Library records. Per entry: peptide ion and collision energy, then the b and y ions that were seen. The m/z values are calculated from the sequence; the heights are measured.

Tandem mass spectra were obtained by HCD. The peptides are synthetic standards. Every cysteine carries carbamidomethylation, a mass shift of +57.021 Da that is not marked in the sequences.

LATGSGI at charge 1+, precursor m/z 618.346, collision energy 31
132.102 26 y1
185.128 72 b2
189.123 53 y2
276.155 72 y3
286.176 28 b3
333.177 23 y4
343.198 19 b4
430.230 19 b5
434.225 100 y5
487.251 55 b6
505.262 32 y6

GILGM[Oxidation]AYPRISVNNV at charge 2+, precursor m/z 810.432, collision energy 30
118.086 6 y1
171.113 25 b2
232.129 13 y2
284.197 10 b3
341.218 6 b4
346.172 8 y3
488.254 9 b5
531.291 8 y9^2
722.354 6 b7
751.893 7 b14^2
898.510 100 y8
1061.574 34 y9
1132.611 44 y10
1175.624 7 b11
1274.693 12 b12
1279.646 5 y11
1336.668 19 y12
1449.752 6 y13

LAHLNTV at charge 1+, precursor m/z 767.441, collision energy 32
219.134 2 y2
322.187 100 b3
435.271 25 b4
446.261 1 y4
549.314 14 b5
583.320 18 y5
650.362 8 b6
654.357 3 y6

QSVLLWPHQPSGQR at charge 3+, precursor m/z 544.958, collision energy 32
175.119 5 y1
216.098 8 b2
272.646 3 y5^2
315.166 4 b3
360.199 2 y3
405.204 53 y7^2
447.231 5 y4
453.731 74 y8^2
544.284 100 y5
545.296 20 b9^2
546.770 19 y9^2
603.312 7 y10^2
659.854 8 y11^2
672.342 39 y6
709.389 14 y12^2
752.905 2 y13^2
809.401 18 y7
906.454 51 y8
1092.533 5 y9

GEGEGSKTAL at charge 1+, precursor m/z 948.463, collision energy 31
187.071 22 b2
432.282 34 y4
517.189 30 b6
576.335 33 y6
645.284 51 b7
746.332 100 b8
762.399 39 y8
817.369 92 b9

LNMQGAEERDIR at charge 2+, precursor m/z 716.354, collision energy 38
175.119 23 y1
228.134 25 b2
288.203 100 y2
359.175 4 b3
403.230 3 y3
487.233 1 b4
559.331 1 y4
602.791 2 y10^2
659.812 3 y11^2
688.374 2 y5
945.475 2 y8
1029.478 3 b9
1073.533 8 y9
1144.505 41 b10

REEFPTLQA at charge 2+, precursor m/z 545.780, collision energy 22
218.114 46 y2
330.161 2 b5^2
331.198 7 y3
380.685 7 b6^2
415.194 4 b3
437.227 21 b7^2
501.256 34 b8^2
529.298 12 y5
562.262 33 b4
659.315 2 b5
676.366 1 y6
760.362 65 b6
873.446 100 b7
1001.505 2 b8

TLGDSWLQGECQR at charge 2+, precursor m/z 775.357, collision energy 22
175.119 8 y1
215.139 22 b2
272.160 5 b3
303.178 6 y2
387.187 18 b4
463.208 27 y3
474.219 11 b5
538.751 2 y8^2
582.267 3 y9^2
592.251 11 y4
639.780 1 y10^2
649.272 100 y5
660.299 20 b6
668.291 60 y11^2
724.833 6 y12^2
773.383 26 b7
777.331 91 y6
890.415 62 y7
901.441 26 b8
958.463 3 b9
1076.494 22 y8
1087.505 9 b10
1163.526 19 y9
1247.536 1 b11
1278.553 5 y10
1335.575 25 y11
1375.595 3 b12